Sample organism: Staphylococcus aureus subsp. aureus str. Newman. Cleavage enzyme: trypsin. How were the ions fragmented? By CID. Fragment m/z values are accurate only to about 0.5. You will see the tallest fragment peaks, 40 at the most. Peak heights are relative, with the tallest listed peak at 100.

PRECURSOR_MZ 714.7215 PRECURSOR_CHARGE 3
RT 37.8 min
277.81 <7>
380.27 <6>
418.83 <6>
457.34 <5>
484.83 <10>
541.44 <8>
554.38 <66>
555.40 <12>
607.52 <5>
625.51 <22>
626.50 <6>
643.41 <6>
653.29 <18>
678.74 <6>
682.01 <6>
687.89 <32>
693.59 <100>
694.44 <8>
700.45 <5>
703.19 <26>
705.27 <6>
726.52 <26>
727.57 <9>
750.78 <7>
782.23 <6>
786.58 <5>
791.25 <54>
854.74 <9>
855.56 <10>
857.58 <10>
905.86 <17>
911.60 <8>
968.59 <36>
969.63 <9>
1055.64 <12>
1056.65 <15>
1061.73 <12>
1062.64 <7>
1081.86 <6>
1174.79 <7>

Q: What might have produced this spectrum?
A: ANM[Oxidation]TKPVVGFIGGQTAPPGKR
Confidence in the match: 99%
Competing matches: none

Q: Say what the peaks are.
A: 277.81 -> y5^2, 457.34 -> y4, 484.83 -> y10^2, 541.44 -> y11^2, 554.38 -> y5, 555.40 -> y5 isotope, 625.51 -> y6, 626.50 -> y6 isotope, 643.41 -> y13^2, 653.29 -> y19^3, 726.52 -> y7, 727.57 -> y7 isotope, 782.23 -> y16-H2O^2, 791.25 -> y16^2, 857.58 -> b8, 905.86 -> y18^2, 911.60 -> y9, 968.59 -> y10, 969.63 -> y10 isotope, 1061.73 -> b10, 1062.64 -> b10 isotope, 1081.86 -> y11, 1174.79 -> b11